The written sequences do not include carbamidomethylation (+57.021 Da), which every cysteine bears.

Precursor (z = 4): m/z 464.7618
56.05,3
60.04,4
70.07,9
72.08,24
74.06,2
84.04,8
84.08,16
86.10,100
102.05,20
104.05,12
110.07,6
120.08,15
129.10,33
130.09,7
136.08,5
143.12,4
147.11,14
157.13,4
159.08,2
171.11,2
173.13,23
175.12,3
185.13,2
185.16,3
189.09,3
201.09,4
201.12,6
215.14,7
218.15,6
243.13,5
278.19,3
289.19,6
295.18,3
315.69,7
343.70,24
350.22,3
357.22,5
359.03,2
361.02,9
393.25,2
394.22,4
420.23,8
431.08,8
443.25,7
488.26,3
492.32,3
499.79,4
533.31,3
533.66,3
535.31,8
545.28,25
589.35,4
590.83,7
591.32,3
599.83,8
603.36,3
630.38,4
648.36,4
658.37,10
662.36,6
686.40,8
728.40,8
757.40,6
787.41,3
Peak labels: 147.11 is y1, 74.06 is y1++, 218.15 is y2, 289.19 is y3, 420.23 is y4, 533.31 is y5, 757.40 is y7, 443.25 is y8++, 499.79 is y9++, 535.31 is y10++, 599.83 is y11++, 357.22 is b3, 488.26 is b4, 545.28 is b5, 658.37 is b6, 787.41 is b7, 662.36 is b12++, 129.10 is y1-H2O, 130.09 is y1-NH3, 201.12 is y2-NH3, 590.83 is y11-H2O++, 591.32 is y11-NH3++, 60.04 is a1, 630.38 is a6, 143.12 is internal GL-CO, 157.13 is internal AL-CO, 171.11 is internal GL, 185.13 is internal AL, 201.09 is internal EA, 215.14 is internal LE-CO, 243.13 is internal LE, 84.04 is immonium E-H2O, 84.08 is immonium K-NH3, 86.10 is immonium L/I, 102.05 is immonium E, 104.05 is immonium M, 110.07 is immonium H
Top candidate: SRLMGLEALKSHIMAAK
Est. probability: 99%
Modifications: none; Formula: C80H142N24O22S2; Calculated monoisotopic mass: 1855.0172 Da; Mass error: +0.5 ppm; Intensity explained: 67%; Cleavages seen: 13 of 16; Observed mass: 1855.018 Da; Order taken from the database: S1-L3, S11-H12

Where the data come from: Organism(s): Homo sapiens. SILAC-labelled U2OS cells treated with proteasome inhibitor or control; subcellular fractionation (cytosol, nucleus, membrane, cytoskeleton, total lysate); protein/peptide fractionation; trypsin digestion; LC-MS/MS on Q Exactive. Sample details: strain: U2OS; material: cells; method: SILAC labelling, Q Exactive. Proteolysis: trypsin. For these spectra the fragmentation method was HCD.